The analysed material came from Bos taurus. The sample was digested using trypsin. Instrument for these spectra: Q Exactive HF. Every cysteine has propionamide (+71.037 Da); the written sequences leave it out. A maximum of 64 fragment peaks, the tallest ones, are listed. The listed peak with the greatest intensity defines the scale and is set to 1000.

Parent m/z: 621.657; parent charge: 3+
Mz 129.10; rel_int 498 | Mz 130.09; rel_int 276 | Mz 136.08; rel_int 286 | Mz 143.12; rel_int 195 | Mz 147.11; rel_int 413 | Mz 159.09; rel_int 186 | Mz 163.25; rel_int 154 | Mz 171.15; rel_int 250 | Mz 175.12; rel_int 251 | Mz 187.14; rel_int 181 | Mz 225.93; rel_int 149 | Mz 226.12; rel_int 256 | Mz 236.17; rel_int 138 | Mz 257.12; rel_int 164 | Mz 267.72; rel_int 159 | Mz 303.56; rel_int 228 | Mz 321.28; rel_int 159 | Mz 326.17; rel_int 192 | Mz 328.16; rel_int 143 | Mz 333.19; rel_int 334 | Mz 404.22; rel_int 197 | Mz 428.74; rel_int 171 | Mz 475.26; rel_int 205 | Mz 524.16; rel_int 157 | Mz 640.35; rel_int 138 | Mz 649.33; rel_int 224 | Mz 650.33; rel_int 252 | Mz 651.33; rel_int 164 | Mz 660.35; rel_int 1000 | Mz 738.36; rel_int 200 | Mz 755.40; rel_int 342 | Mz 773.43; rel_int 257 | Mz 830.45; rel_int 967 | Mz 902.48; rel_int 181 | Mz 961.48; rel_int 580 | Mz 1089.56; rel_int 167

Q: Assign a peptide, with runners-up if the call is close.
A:
- NKPTLNSFMGLGQAAWK, 99%

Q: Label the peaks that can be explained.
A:
| m/z | ion |
|---|---|
| 129.10 | y(1)-H2O |
| 130.09 | y(1)-NH3 |
| 147.11 | y(1) |
| 159.09 | imm W |
| 226.12 | b(2)-NH3 |
| 257.12 | internal-GQA |
| 326.17 | b(6)-NH3^2+ |
| 333.19 | y(2) |
| 404.22 | y(3) |
| 475.26 | y(4) |
| 660.35 | y(6) |
| 738.36 | b(7)-NH3 |
| 755.40 | b(7) |
| 773.43 | y(7) |
| 830.45 | y(8) |
| 902.48 | b(8) |
| 961.48 | y(9) |

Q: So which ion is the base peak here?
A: The peak at m/z 660.35 belongs to y(6), i.e. the last 6 residues (GQAAWK), charge 1+.

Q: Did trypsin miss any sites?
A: Missed sites: 0.

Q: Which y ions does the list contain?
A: y1, y2, y3, y4, y6, y7, y8 and y9.